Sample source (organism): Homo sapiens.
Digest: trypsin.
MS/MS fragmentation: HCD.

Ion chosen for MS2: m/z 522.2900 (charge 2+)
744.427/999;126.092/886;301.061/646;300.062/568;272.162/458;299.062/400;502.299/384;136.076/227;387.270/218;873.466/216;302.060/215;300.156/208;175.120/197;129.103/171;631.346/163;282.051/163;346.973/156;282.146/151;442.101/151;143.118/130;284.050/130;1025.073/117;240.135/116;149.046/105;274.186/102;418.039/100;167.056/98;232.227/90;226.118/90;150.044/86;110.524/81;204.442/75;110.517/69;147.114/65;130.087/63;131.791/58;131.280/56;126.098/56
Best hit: (+42.01)-KELEDLVR [confident, 99%]
Theoretical neutral mass: 1042.5659 Da
Precursor mass error: -0.4 ppm
Cleavages seen: 7 of 7
Organism: Homo sapiens
Residues the ladder does not order: none
Identified fragments: 143.118 -> a1, 175.120 -> y1, 272.162 -> a2, 274.186 -> y2, 282.146 -> b2-H2O, 300.156 -> b2, 387.270 -> y3, 502.299 -> y4, 631.346 -> y5, 744.427 -> y6, 873.466 -> y7